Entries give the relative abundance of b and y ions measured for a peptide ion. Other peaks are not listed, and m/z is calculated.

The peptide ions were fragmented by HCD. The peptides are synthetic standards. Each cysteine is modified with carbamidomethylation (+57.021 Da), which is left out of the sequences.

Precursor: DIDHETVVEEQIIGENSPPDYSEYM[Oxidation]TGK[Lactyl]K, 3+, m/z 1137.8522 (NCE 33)
147.113 10 [y1], 229.118 12 [b2], 347.229 10 [y2], 404.250 13 [y3], 481.204 16 [b4],
505.298 18 [y4], 519.741 10 [b9²⁺], 610.247 34 [b5], 648.291 9 [b11²⁺], 652.333 8 [y5],
704.833 8 [b12²⁺], 711.294 34 [b6], 752.337 100 [y12²⁺], 810.363 61 [b7], 815.397 14 [y6],
909.431 70 [b8], 911.429 8 [b16²⁺], 944.439 12 [y7], 1031.471 19 [y8], 1038.474 51 [b9],
1167.516 31 [b10], 1194.535 14 [y9], 1295.575 79 [b11], 1309.562 9 [y10], 1406.614 28 [y11],
1408.659 38 [b12], 1503.667 52 [y12], 1504.653 45 [b26²⁺], 1521.743 15 [b13]

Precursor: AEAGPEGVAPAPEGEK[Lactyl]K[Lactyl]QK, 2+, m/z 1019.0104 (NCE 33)
147.113 3 [y1], 201.087 3 [b2], 272.124 4 [b3], 475.287 8 [y3], 612.262 3 [b7],
628.330 3 [y10²⁺], 675.404 13 [y4], 711.331 9 [b8], 782.368 5 [b9], 861.468 12 [y6],
1087.563 54 [y8], 1158.600 10 [y9], 1255.653 100 [y10], 1326.690 54 [y11], 1425.758 6 [y12],
1482.780 10 [y13]

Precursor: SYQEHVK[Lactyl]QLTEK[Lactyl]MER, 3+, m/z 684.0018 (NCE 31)
175.119 44 [y1], 251.103 29 [b2], 304.162 16 [y2], 318.163 10 [y4²⁺], 372.669 1 [b6²⁺],
379.161 3 [b3], 382.684 1 [y5²⁺], 433.208 8 [y6²⁺], 435.202 33 [y3], 472.727 17 [b7²⁺],
489.750 3 [y7²⁺], 536.757 17 [b8²⁺], 593.299 15 [b9²⁺], 635.318 52 [y4], 643.822 6 [b10²⁺],
645.263 11 [b5], 653.837 2 [y9²⁺], 744.331 25 [b6], 764.361 57 [y5], 771.901 15 [y11²⁺],
836.422 2 [y12²⁺], 865.408 100 [y6], 873.922 1 [b13²⁺], 900.451 10 [y13²⁺], 944.447 33 [b7],
978.492 41 [y7], 981.983 3 [y14²⁺], 1072.506 34 [b8], 1106.551 27 [y8], 1185.590 10 [b9],
1286.638 3 [b10], 1306.667 19 [y9], 1405.736 6 [y10], 1415.680 1 [b11], 1542.794 1 [y11],
1615.796 1 [b12]

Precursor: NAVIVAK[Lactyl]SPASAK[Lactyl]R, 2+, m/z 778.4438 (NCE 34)
175.119 25 [y1], 186.087 32 [b2], 285.156 100 [b3], 375.235 3 [y2], 398.240 29 [b4],
446.272 3 [y3], 497.308 7 [b5], 533.304 5 [y4], 568.345 4 [b6], 604.341 3 [y5],
701.394 53 [y6], 788.426 69 [y7], 988.542 48 [y8], 1059.579 85 [y9], 1158.648 90 [y10],
1271.732 59 [y11], 1370.800 4 [y12]

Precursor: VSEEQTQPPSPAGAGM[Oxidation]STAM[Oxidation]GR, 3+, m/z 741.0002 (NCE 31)
175.119 7 [y1], 187.108 1 [b2], 232.140 3 [y2], 379.176 5 [y3], 393.168 5 [y7²⁺],
445.193 8 [b4], 450.213 9 [y4], 521.226 3 [y11²⁺], 551.261 8 [y5], 569.753 25 [y12²⁺],
573.251 8 [b5], 613.269 6 [y13²⁺], 638.293 20 [y6], 661.795 9 [y14²⁺], 674.299 4 [b6],
710.321 100 [y15²⁺], 802.358 3 [b7], 842.349 10 [y8], 970.408 5 [y10], 996.463 1 [b9],
1041.445 5 [y11], 1083.495 1 [b10], 1225.530 1 [y13], 1322.583 3 [y14]

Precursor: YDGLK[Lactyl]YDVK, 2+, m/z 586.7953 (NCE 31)
147.113 78 [y1], 246.181 88 [y2], 279.098 80 [b2], 325.163 2 [b5²⁺], 336.119 55 [b3],
361.208 38 [y3], 362.697 7 [y5²⁺], 419.239 6 [y6²⁺], 447.750 1 [y7²⁺], 449.203 13 [b4],
464.208 2 [b7²⁺], 505.264 5 [y8²⁺], 524.271 53 [y4], 649.319 17 [b5], 724.388 79 [y5],
812.383 1 [b6], 837.472 20 [y6], 894.493 100 [y7], 927.409 1 [b7], 1009.520 73 [y8]

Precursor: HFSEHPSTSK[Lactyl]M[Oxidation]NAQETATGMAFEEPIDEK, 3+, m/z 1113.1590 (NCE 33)
147.113 10 [y1], 276.155 22 [y2], 285.135 18 [b2], 391.182 23 [y3], 501.209 8 [b4],
601.319 100 [y5], 605.778 10 [b10²⁺], 638.268 60 [b5], 679.296 18 [b11²⁺], 730.362 30 [y6],
736.317 20 [b12²⁺], 771.836 30 [b13²⁺], 835.865 17 [b14²⁺], 859.404 11 [y7], 900.386 18 [b15²⁺],
923.401 15 [b8], 986.429 9 [b17²⁺], 1006.473 24 [y8], 1077.510 25 [y9], 1208.550 8 [y10],
1210.549 23 [b10], 1265.572 25 [y11], 1366.620 17 [y12], 1437.657 14 [y13], 1538.704 14 [y14],
1667.747 13 [y15]

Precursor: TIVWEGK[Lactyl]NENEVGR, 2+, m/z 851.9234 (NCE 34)
175.119 55 [y1], 215.139 74 [b2], 232.140 20 [y2], 314.207 36 [b3], 331.209 13 [y3],
460.251 16 [y4], 574.294 11 [y5], 817.380 19 [y7], 1017.496 100 [y8], 1074.517 80 [y9],
1203.560 50 [y10], 1389.639 40 [y11], 1488.708 17 [y12]

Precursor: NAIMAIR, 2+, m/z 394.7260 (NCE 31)
175.119 21 [y1], 186.087 44 [b2], 245.644 2 [y4²⁺], 288.203 13 [y2], 299.171 15 [b3],
302.186 1 [y5²⁺], 359.240 26 [y3], 430.212 1 [b4], 490.281 100 [y4], 501.249 1 [b5],
603.365 79 [y5], 674.402 10 [y6]

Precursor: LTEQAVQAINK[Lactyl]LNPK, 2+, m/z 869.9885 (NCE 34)
147.113 22 [y1], 215.139 34 [b2], 244.166 78 [y2], 344.182 8 [b3], 358.208 68 [y3],
471.293 27 [y4], 472.240 16 [b4], 543.277 36 [b5], 642.346 9 [b6], 671.409 22 [y5],
785.452 63 [y6], 841.441 8 [b8], 898.536 52 [y7], 969.573 84 [y8], 1097.631 100 [y9],
1196.700 76 [y10], 1267.737 45 [y11], 1395.795 8 [y12], 1524.838 6 [y13]

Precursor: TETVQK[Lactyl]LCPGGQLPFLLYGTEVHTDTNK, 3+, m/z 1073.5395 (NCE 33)
147.113 30 [y1], 181.605 72 [y3²⁺], 231.098 32 [b2], 261.156 23 [y2], 332.145 32 [b3],
578.278 18 [y5], 715.337 54 [y6], 759.388 15 [b6], 814.405 25 [y7], 1094.058 38 [y20²⁺],
1101.517 61 [y10], 1138.585 18 [b20²⁺], 1264.580 92 [y11], 1377.664 62 [y12], 1490.749 24 [y13],
1734.870 100 [y15]